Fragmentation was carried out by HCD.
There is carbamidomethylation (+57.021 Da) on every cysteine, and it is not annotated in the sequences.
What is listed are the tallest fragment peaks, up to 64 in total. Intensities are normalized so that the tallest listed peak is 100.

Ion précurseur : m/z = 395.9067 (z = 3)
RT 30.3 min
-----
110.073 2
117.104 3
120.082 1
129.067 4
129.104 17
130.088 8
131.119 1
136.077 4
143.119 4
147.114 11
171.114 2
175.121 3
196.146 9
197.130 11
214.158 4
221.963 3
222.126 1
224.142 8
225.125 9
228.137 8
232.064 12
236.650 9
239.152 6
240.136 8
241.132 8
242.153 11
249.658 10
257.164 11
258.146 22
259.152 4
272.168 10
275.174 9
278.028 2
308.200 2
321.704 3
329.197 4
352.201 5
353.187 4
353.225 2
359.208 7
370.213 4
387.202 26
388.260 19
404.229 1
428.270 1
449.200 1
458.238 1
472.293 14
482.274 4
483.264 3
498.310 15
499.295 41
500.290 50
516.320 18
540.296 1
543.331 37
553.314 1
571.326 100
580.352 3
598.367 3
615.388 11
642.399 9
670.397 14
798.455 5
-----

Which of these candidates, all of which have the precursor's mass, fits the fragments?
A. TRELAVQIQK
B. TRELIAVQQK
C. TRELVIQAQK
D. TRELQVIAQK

Answer: A, TRELAVQIQK.

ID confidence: 99%
Assignments:
| m/z | ion |
|---|---|
| 129.104 | y1-H2O |
| 130.088 | y1-NH3 |
| 143.119 | internal AV-CO |
| 147.114 | y1 |
| 171.114 | internal AV |
| 214.158 | internal QI-CO |
| 228.137 | internal VQ |
| 241.132 | b2-NH3 |
| 242.153 | internal QI |
| 257.164 | y2-H2O |
| 258.146 | y2-NH3 |
| 275.174 | y2 |
| 308.200 | y5²⁺ |
| 359.208 | a3 |
| 370.213 | internal QIQ |
| 387.202 | b3 |
| 388.260 | y3 |
| 472.293 | a4 |
| 482.274 | b4-H2O |
| 483.264 | b4-NH3 |
| 498.310 | y4-H2O |
| 499.295 | y4-NH3 |
| 500.290 | b4 |
| 516.320 | y4 |
| 543.331 | a5 |
| 553.314 | b5-H2O |
| 571.326 | b5 |
| 598.367 | y5-NH3 |
| 615.388 | y5 |
| 642.399 | a6 |
| 670.397 | b6 |
| 798.455 | b7 |